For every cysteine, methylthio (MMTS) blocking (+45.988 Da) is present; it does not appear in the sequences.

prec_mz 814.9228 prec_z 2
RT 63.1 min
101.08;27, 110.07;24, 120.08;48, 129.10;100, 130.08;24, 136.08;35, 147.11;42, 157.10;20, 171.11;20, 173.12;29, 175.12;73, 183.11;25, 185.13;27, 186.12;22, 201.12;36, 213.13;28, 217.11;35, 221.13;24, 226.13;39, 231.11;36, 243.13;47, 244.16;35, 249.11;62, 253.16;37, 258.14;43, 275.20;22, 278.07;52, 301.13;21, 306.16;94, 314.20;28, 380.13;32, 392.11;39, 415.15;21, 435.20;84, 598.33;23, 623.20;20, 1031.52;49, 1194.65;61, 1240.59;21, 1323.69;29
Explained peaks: 175.12 [y1 +R]; 306.16 [y2 +M]; 435.20 [y3 +E]; 1031.52 [y9]; 598.33 [b5]; 1194.65 [b11]; 1323.69 [b12 +E]; 253.16 [b2-NH3]
Possible sequences:
1. LREAQPTAIVDEMR [fairly confident]
Modifications: none
Formula: C68H117N21O23S
Monoisotopic mass: 1627.8352 Da
Precursor error: -2.5 ppm
Bonds covered: 4 of 13
Observed mass: 1627.831 Da
Stretches of unproven order: L1-Q5, P6-D11

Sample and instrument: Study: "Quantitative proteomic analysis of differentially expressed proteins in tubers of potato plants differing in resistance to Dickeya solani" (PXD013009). The material is from Solanum tuberosum. The sample: material: tuber tissue. The peptides come from proteins digested with trypsin. Run on Q Exactive.